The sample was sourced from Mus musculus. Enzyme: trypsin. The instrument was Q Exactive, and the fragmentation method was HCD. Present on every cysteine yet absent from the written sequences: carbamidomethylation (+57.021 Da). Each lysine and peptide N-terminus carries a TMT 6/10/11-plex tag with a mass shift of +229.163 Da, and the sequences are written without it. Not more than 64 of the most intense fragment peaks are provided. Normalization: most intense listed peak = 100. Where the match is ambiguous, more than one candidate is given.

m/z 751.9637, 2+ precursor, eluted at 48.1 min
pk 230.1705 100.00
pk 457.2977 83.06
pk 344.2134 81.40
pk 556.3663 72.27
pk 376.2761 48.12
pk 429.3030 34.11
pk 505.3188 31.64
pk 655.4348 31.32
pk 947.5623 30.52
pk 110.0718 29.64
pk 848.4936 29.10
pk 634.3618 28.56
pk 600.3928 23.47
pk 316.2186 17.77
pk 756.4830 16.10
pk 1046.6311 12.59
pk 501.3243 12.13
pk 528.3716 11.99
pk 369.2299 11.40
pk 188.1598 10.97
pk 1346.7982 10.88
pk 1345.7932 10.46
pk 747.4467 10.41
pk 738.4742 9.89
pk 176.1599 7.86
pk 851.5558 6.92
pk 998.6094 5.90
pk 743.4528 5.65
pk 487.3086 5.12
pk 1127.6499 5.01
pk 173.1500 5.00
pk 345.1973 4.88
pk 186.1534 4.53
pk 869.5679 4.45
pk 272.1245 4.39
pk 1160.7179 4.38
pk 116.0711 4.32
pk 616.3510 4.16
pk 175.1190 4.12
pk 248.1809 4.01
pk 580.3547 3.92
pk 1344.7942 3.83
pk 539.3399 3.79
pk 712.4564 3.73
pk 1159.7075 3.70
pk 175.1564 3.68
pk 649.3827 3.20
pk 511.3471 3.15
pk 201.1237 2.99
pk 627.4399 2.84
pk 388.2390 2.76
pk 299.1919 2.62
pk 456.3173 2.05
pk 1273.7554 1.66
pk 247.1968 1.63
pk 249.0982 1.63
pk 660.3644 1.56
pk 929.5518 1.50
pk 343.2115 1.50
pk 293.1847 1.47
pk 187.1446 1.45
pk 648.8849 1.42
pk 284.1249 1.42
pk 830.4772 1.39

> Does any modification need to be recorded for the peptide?
No, none to report.

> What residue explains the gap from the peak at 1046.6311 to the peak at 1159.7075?
Here the gap is 113.0764, a match for leucine or isoleucine (L/I) with its residue mass of 113.0841.

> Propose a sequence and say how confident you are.
NLVVTIEEK (confident)

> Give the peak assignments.
376.28 y1
505.32 y2
634.36 y3
747.45 y4
848.49 y5
947.56 y6
1046.63 y7
1159.71 y8
344.21 b1
457.30 b2
556.37 b3
655.43 b4
756.48 b5
869.57 b6
998.61 b7
1127.65 b8
487.31 y2-H2O
616.35 y3-H2O
830.48 y5-H2O
929.55 y6-H2O
539.34 b3-NH3
738.47 b5-H2O
851.56 b6-H2O
316.22 a1
429.30 a2
528.37 a3
627.44 a4
743.45 p-NH3²⁺
201.12 internal-VT
230.17 whole tag
1160.72 y8 iso1

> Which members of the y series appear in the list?
y1, y2, y3, y4, y5, y6, y7 and y8.

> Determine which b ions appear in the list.
b1, b2, b3, b4, b5, b6, b7 and b8.

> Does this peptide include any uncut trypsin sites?
Zero missed sites.